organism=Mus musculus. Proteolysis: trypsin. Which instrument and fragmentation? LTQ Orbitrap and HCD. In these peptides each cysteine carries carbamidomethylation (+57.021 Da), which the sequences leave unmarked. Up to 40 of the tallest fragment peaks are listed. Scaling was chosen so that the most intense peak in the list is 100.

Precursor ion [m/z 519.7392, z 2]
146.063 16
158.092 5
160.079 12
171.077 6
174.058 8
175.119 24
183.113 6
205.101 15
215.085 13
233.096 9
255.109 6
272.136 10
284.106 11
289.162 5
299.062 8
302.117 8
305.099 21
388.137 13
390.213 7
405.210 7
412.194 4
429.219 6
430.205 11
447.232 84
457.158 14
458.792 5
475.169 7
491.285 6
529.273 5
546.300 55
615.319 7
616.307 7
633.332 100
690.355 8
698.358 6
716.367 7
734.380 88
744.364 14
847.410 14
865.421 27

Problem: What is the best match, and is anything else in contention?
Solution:
1) [+42.0106]-MMTSVGTNR (confidence 99%)

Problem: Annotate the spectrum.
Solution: a1 146.063; y1-17 158.092; b1 174.058; y1 175.119; internal-MT-28 205.101; internal-MT-18 215.085; internal-MT 233.096; y2-17 272.136; y2 289.162; b2 305.099; b3-18 388.137; y3 390.213; y4-18 429.219; y4-17 430.205; y4 447.232; b4-18 475.169; y5-17 529.273; y5 546.300; y6-18 615.319; y6-17 616.307; y6 633.332; y7-18 716.367; y7 734.380; y8-18 847.410; y8 865.421

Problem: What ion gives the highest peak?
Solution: The identity of the m/z 633.332 peak is y6: the last 6 residues (SVGTNR), charge 1+.

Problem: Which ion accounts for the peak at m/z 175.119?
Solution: m/z 175.119, ion y1, the last residue (R), charge 1+.

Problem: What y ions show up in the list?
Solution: y1, y2, y3, y4, y5, y6, y7 and y8.